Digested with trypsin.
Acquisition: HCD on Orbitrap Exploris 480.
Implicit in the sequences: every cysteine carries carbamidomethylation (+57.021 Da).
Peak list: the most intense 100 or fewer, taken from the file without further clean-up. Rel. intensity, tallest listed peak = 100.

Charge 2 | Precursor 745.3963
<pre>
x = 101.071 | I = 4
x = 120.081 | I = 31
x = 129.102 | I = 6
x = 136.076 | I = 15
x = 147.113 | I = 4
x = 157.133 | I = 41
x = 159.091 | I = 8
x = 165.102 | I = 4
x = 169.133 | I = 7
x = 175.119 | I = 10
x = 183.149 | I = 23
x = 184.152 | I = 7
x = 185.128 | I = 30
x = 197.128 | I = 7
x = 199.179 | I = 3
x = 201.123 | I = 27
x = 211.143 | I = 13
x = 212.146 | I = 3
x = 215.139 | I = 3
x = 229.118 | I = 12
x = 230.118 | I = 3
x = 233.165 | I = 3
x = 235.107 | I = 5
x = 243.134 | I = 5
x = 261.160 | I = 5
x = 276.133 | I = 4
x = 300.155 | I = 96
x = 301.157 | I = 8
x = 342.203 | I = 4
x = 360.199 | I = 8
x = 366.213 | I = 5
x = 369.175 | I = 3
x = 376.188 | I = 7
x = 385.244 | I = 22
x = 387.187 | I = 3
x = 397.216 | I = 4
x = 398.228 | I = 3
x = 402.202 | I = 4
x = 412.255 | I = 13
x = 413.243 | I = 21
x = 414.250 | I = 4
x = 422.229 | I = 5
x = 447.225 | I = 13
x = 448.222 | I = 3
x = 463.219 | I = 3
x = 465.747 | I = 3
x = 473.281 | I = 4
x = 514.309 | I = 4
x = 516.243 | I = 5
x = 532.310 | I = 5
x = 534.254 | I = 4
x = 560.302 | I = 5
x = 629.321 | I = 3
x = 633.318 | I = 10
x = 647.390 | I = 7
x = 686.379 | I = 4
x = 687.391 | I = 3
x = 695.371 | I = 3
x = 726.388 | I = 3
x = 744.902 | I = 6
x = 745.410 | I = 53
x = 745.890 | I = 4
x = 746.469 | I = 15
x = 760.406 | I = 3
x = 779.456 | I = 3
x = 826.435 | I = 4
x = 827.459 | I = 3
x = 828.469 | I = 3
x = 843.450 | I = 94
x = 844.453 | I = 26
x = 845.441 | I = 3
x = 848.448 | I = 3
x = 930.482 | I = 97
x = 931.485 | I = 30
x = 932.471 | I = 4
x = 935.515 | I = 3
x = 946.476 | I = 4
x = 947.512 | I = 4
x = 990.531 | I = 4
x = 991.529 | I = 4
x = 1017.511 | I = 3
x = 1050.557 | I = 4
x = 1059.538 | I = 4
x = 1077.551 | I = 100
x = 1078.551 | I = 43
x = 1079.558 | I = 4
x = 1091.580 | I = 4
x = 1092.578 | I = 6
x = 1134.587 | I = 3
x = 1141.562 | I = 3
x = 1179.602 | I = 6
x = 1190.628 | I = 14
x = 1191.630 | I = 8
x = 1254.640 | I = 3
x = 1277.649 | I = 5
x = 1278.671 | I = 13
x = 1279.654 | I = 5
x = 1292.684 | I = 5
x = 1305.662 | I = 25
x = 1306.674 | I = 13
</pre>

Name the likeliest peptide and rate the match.
AIDIFSPLCLGQR
Estimated confidence: 99%

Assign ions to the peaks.
y1 at 175.119, y3 at 360.199, y4 at 473.281, y5 at 633.318, y7 at 843.450, y7(2+) at 422.229, y8 at 930.482, y8(2+) at 465.747, y9 at 1077.551, y10 at 1190.628, y11 at 1305.662, b2 at 185.128, b3 at 300.155, b4 at 413.243, b5 at 560.302, b9 at 1017.511, y9-18 at 1059.538, b7-18 at 726.388, a2 at 157.133, a4 at 385.244, a5 at 532.310, int. PL-28 at 183.149, int. ID-28 at 201.123, int. PL at 211.143, int. ID at 229.118, int. IF-28 at 233.165, int. FS at 235.107, int. IF at 261.160, int. IDI at 342.203, int. DIF at 376.188, int. DIFS at 463.219, imm Q at 101.071, imm F at 120.081, int. PL-28+i at 184.152, int. PL+i at 212.146, b3+i at 301.157, b4+i at 414.250, y7+i at 844.453, y8+i at 931.485, y9+i at 1078.551, y9+2i at 1079.558, y10+i at 1191.630, y11+i at 1306.674